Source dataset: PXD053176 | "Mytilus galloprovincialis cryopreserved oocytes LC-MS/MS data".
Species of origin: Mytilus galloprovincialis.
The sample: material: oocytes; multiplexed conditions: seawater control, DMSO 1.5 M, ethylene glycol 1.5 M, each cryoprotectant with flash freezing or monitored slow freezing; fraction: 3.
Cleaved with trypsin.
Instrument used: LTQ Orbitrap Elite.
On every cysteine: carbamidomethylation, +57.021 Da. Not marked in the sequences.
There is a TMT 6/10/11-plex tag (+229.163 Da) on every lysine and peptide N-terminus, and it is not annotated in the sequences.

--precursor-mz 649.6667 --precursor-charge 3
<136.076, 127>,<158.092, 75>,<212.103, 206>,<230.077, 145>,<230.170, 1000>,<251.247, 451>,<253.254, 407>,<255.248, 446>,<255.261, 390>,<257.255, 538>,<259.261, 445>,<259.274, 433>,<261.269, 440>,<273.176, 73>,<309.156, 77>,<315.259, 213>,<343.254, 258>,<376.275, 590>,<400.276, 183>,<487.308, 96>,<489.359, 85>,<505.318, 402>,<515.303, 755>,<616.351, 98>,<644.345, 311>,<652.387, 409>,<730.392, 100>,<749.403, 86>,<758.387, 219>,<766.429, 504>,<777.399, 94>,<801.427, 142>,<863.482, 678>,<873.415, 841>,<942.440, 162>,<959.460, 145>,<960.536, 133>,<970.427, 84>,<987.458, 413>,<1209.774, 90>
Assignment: IGDENDNPPNFEK
Chance of being right: 99%
Chemical formula: C79[13C]8H133N19[15N]2O29; Matched intensity: 64%; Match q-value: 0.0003; Source protein: Uncharacterized protein (MGAL_10B068436, A0A8B6HIH3)
Annotation: 376.275 = y1; 505.318 = y2; 652.387 = y3; 766.429 = y4; 863.482 = y5; 960.536 = y6; 343.254 = b1; 400.276 = b2; 515.303 = b3; 644.345 = b4; 758.387 = b5; 873.415 = b6; 987.458 = b7; 749.403 = y4-NH3; 970.427 = b7-NH3; 315.259 = a1; 487.308 = a3; 616.351 = a4; 730.392 = a5; 959.460 = a7; 212.103 = int NP; 230.077 = int ND; 309.156 = int NPP; 230.170 = tag ion